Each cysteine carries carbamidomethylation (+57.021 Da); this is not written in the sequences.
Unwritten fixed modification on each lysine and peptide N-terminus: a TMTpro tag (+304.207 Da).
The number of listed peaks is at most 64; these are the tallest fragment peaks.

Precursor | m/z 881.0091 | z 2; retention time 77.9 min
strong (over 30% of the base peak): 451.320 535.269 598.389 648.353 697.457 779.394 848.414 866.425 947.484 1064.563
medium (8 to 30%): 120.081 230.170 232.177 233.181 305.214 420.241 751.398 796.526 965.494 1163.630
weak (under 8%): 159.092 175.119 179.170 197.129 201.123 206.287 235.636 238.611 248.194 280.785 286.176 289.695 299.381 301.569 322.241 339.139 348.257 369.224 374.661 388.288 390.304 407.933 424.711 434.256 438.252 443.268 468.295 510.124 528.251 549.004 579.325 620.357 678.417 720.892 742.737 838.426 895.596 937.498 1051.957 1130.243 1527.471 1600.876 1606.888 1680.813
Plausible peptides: {"DDLMSVVVFK": 0.99}
Modifications: only the fixed ones | Theoretical neutral mass: 1760.0039 Da | Mass error: -0.2 ppm | Share of listed intensity explained: 75% | Backbone bonds with an ion: 9 of 9 | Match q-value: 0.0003 | Protein match: Similar to CG31653-PA, isoform CRA_a (Bltp3b, A6IFS5) | Protein positions: 1185-1194 | Observed mass: 1760.004 Da | Residues whose order the peaks leave open: none
Peak annotations:
m/z 451.320: y1
m/z 598.389: y2
m/z 697.457: y3
m/z 796.526: y4
m/z 895.596: y5
m/z 420.241: b1
m/z 535.269: b2
m/z 648.353: b3
m/z 779.394: b4
m/z 866.425: b5
m/z 965.494: b6
m/z 1064.563: b7
m/z 1163.630: b8
m/z 848.414: b5-H2O
m/z 947.484: b6-H2O
m/z 620.357: a3
m/z 751.398: a4
m/z 838.426: a5
m/z 937.498: a6
m/z 286.176: internal SVV
m/z 120.081: imm F
m/z 305.214: cleaved tag

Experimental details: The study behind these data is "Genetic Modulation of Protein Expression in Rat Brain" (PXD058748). The origin of the sample is Rattus norvegicus. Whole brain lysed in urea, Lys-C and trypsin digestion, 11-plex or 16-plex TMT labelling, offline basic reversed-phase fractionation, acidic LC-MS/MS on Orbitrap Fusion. Sample conditions: material: whole brain. Digested with trypsin. Instrument and fragmentation method: Orbitrap Fusion, HCD.